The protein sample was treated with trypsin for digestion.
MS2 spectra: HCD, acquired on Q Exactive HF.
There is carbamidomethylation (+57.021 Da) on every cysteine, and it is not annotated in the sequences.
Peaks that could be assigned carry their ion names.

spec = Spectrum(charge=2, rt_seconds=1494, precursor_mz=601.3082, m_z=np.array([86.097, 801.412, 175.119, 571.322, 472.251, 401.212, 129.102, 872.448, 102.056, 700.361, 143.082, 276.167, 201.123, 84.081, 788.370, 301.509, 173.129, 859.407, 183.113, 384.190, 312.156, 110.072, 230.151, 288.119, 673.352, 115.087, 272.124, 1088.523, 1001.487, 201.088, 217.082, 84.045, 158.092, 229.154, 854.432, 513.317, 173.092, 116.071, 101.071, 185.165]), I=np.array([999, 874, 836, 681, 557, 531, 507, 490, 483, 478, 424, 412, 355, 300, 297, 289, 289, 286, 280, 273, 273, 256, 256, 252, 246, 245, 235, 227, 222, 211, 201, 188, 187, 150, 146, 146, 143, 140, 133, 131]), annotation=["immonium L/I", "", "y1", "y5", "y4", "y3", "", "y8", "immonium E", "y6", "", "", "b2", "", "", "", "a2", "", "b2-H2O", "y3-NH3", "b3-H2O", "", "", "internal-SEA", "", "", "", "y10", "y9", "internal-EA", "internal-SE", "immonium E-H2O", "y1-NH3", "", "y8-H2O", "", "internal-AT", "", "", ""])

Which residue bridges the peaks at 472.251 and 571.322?
The observed gap, 99.071, agrees with the residue mass of valine (V), 99.068.

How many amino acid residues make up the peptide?
11 amino acid residues.

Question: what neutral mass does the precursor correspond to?
1200.602 Da [(m/z − 1.00728) × 2].

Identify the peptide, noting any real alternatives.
{"LSEATEVAPER": 0.99}